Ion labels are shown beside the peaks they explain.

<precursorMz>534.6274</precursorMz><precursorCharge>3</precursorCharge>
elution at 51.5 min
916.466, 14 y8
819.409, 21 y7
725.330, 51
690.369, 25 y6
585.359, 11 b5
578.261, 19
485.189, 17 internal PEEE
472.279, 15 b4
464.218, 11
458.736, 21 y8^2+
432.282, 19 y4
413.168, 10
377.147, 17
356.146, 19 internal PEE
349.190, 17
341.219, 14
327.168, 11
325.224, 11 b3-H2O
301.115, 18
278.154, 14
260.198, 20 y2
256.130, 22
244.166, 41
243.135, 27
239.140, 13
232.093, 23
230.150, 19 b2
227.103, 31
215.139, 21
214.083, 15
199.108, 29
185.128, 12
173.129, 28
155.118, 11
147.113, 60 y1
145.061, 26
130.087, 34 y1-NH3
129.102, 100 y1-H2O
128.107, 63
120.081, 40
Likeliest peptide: TKIELTPEEETALK (99%)
Calculated monoisotopic mass: 1600.8560 Da | Cleavages seen: 9 of 13 | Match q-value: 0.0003 | From protein: Uncharacterized protein (TDE_0160, Q73RD0) | Residues: 5-18 | Species: Treponema denticola | Observed mass: 1600.860 Da | Stretches of unproven order: T1-K2, I3-E4, T11-A12

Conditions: Biological source: Treponema denticola ATCC 35405. Sample conditions: strain: ATCC 35405. The proteins were cleaved with trypsin. Which instrument and fragmentation? Q Exactive and HCD.